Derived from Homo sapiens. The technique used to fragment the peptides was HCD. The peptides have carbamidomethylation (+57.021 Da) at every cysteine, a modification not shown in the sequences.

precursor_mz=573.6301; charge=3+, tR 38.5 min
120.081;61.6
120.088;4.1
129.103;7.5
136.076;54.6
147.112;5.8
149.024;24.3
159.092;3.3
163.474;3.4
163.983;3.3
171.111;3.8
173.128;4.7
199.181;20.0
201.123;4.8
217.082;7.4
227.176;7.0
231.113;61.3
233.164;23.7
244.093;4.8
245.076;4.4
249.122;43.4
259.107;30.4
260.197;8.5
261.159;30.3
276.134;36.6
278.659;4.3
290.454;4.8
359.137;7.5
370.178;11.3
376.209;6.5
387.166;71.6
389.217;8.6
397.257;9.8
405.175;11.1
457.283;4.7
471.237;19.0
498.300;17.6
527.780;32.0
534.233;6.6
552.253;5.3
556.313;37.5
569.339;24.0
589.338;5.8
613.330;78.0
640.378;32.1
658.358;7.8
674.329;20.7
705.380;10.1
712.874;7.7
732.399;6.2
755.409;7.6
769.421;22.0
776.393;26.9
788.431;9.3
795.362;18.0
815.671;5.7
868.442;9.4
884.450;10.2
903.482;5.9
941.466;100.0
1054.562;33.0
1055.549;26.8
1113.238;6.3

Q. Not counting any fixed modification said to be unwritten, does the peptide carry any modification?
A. Nope.

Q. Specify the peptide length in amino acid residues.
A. The peptide has 15 residues.

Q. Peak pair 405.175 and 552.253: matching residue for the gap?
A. Gap 147.078: phenylalanine (F), residue mass 147.068.

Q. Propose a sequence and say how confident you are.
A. EFQFLIGDEAATHLK - very strong, 99%

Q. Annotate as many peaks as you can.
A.
m/z 120.081: immonium F
m/z 129.103: y1-H2O
m/z 147.112: y1
m/z 171.111: internal IG
m/z 199.181: internal LI-CO
m/z 217.082: internal DE-CO
m/z 227.176: internal LI
m/z 233.164: internal FL-CO
m/z 245.076: internal DE
m/z 249.122: a2
m/z 259.107: b2-H2O
m/z 260.197: y2
m/z 261.159: internal FL
m/z 276.134: internal FQ
m/z 376.209: y7-H2O++
m/z 387.166: b3-H2O
m/z 389.217: internal QFL
m/z 397.257: y3
m/z 405.175: b3
m/z 471.237: y9++
m/z 498.300: y4
m/z 527.780: y10++
m/z 534.233: b4-H2O
m/z 552.253: b4
m/z 569.339: y5
m/z 640.378: y6
m/z 712.874: y13-H2O++
m/z 769.421: y7
m/z 884.450: y8
m/z 941.466: y9
m/z 1054.562: y10

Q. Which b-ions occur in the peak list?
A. b3 and b4.

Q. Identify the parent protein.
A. Mannose-6-phosphate isomerase (MPI, P34949), residues 166 to 180.